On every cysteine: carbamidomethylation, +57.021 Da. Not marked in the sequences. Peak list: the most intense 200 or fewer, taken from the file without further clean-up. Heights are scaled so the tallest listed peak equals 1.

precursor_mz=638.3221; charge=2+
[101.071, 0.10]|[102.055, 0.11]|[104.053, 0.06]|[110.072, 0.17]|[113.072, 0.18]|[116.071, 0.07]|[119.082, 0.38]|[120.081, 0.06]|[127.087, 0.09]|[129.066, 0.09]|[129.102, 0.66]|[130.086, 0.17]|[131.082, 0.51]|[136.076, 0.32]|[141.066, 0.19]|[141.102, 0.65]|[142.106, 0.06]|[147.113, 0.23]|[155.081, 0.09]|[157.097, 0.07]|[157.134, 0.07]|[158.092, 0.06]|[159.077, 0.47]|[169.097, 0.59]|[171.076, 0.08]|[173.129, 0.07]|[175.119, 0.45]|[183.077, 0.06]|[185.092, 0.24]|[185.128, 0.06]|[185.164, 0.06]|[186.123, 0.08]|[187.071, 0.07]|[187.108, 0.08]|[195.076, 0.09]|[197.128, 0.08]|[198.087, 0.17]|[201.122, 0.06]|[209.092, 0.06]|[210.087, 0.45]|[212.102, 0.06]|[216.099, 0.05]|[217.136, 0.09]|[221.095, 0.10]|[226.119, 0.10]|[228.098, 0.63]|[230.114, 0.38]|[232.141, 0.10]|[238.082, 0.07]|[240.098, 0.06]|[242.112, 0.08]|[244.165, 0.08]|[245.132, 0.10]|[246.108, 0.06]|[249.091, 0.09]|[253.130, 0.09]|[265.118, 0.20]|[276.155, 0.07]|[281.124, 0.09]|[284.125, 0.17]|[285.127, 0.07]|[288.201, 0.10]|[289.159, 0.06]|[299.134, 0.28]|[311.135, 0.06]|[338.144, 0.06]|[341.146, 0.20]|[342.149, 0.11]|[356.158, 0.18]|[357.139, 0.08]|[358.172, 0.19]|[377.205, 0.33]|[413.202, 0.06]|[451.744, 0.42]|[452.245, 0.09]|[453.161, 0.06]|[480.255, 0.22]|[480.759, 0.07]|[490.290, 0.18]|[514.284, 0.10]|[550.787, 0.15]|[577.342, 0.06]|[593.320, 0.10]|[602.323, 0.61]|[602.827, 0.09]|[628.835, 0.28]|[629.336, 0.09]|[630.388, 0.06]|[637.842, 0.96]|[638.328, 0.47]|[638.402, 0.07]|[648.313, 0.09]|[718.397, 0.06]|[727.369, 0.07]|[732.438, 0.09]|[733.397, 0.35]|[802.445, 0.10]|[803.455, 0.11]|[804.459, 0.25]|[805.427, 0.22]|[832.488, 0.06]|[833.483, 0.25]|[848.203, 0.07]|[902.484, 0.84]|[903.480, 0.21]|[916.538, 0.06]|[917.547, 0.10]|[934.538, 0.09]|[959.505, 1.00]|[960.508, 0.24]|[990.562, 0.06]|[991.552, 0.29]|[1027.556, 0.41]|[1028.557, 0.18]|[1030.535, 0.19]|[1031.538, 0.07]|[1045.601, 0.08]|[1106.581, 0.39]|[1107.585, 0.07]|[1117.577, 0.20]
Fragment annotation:
147.11 y(1) +K
276.16 y(2) +E
377.21 y(3) +T
490.29 y(4) +I
718.40 y(6) +DI
805.43 y(7) +S
902.48 y(8) +P
451.74 y(8)(2+)
959.51 y(9) +G
480.26 y(9)(2+)
1030.54 y(10) +A
1117.58 y(11) +S
159.08 b(2) +GT
246.11 b(3) +S
129.10 y(1)-H2O
130.09 y(1)-NH3
141.07 b(2)-H2O
228.10 b(3)-H2O
299.13 b(4)-H2O
356.16 b(5)-H2O
131.08 a(2)
638.33 prec(2+)
198.09 int(SAG-H2O)
216.10 int(SAG)
226.12 int(AGP)
242.11 int(GPS)
357.14 int(GPSD)
413.20 int(PSDI)
102.06 E immonium
452.25 y(8)(2+) M+1
480.76 y(9)(2+) M+1
903.48 y(8) M+1
960.51 y(9) M+1
1031.54 y(10) M+1
Top hit: GTSAGPSDIITEK, confident, 99%
Calculated monoisotopic mass: 1274.6354 Da
Share of listed intensity explained: 40%
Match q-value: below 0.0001
Protein's organism: Myxococcus xanthus

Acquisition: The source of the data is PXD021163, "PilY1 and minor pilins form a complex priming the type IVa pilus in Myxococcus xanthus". Organism(s): Myxococcus xanthus DK 1622. Experimental condition: strain: DK1622 derivative. The proteins underwent trypsin digestion. The spectra were recorded on Q Exactive.